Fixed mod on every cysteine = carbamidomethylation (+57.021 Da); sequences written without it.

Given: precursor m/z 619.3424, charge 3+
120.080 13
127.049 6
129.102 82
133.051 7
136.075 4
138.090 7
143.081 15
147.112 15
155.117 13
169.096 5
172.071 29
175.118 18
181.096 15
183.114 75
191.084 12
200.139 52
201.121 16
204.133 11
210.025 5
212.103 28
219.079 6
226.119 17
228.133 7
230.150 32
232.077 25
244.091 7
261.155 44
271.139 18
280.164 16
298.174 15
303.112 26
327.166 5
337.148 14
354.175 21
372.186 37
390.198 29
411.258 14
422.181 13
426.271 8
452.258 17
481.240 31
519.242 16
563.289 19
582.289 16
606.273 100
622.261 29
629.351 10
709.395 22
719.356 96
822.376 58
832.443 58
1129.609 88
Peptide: QVGNVTKPTVIISQ[Deamidated]EGGK (confidence 99%)
Calculated mass: 1855.0051 Da
Precursor mass error: +0.1 ppm
Matched intensity: 70%
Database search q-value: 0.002
From protein: Fatty acid-binding protein, brain (Fabp7, P51880)
Species: Mus musculus
What each peak is: y1-H2O at 129.10; y1 at 147.11; internal GN at 172.07; internal VT-H2O at 183.11; a2 at 200.14; internal VT at 201.12; y2 at 204.13; b2 at 228.13; internal TK at 230.15; internal EGG at 244.09; y3 at 261.16; internal VGN at 271.14; internal PTV-H2O at 280.16; internal PTV at 298.17; y4-H2O at 372.19; y4 at 390.20; internal PTVI at 411.26; internal VTKP at 426.27; b5-NH3 at 481.24; y5 at 519.24; b6-NH3 at 582.29; y6 at 606.27; y12++ at 629.35; b7-H2O at 709.40; y7 at 719.36; y8 at 832.44; y11 at 1129.61

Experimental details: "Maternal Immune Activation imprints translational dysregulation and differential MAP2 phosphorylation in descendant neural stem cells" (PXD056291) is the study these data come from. Sample organism: Mus musculus. Conditions of this sample: material: neural stem cell line from fetal forebrain. Proteins were proteolysed with trypsin. The instrument in this experiment was Q Exactive.